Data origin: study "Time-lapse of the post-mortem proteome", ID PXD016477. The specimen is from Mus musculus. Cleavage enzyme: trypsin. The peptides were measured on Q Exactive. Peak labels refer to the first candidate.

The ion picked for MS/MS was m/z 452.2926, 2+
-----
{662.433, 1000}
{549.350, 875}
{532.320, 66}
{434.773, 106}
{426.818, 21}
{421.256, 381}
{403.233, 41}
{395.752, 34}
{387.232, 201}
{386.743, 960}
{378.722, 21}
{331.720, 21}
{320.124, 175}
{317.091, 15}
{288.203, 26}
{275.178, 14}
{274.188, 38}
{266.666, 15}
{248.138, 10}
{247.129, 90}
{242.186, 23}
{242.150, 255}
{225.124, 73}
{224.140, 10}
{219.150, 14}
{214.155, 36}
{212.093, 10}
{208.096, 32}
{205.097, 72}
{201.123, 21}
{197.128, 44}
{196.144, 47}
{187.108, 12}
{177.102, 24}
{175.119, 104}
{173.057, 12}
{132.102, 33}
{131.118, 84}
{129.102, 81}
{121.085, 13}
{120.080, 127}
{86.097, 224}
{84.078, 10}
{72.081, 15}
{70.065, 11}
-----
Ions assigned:
175.119 y1 +R
274.188 y2 +V
421.256 y3 +F
549.350 y4 +K
275.178 y4^2
662.433 y5 +I
331.720 y5^2
395.752 y6^2 +Q
242.150 b2 +IQ
532.320 y4-NH3
266.666 y4-NH3^2
387.232 y6-NH3^2
224.140 b2-H2O
225.124 b2-NH3
214.155 a2
242.186 IK internal
72.081 immonium V
86.097 immonium L/I
120.080 immonium F
121.085 immonium F iso1
Plausible peptides:
  IQIKFVR	firm
Elemental formula: C43H74N12O9
Cleavages seen: 6 of 6
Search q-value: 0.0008
Source protein: Periostin (Postn, Q62009)
Species: Mus musculus
Cleavage: one end was not made by the enzyme
Residues whose order the peaks leave open: none